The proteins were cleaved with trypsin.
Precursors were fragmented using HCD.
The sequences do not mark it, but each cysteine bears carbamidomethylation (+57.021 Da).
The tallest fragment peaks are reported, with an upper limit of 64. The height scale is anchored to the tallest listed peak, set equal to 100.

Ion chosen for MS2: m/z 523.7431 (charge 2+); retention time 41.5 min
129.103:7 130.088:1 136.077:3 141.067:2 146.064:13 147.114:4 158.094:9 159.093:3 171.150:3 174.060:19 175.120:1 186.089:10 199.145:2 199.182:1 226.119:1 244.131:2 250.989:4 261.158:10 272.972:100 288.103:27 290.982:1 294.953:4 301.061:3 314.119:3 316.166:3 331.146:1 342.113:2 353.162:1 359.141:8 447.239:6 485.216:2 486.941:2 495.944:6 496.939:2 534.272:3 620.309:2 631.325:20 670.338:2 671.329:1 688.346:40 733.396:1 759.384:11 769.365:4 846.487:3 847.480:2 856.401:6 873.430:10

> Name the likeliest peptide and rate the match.
(ac)-MNAGPSWNK [0.99]

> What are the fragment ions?
129.103 y(1)-H2O; 130.088 y(1)-NH3; 146.064 a(1); 147.114 y(1); 158.094 int. NA-CO; 159.093 imm. W; 174.060 b(1); 186.089 int. NA; 226.119 int. AGP; 244.131 y(2)-NH3; 261.158 y(2); 288.103 b(2); 316.166 y(5)^2; 331.146 a(3); 342.113 b(3)-NH3; 359.141 b(3); 447.239 y(3); 485.216 int. PSWN; 534.272 y(4); 631.325 y(5); 670.338 y(6)-H2O; 688.346 y(6); 759.384 y(7); 856.401 y(8)-NH3; 873.430 y(8)

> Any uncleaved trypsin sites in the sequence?
Zero missed sites.

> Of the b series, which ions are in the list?
b1, b2 and b3.

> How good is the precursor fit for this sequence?
The theoretical value, m/z 523.7398, yields a relative error of +6.2 ppm.

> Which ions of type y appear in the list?
y1, y2, y3, y4, y5, y6, y7 and y8.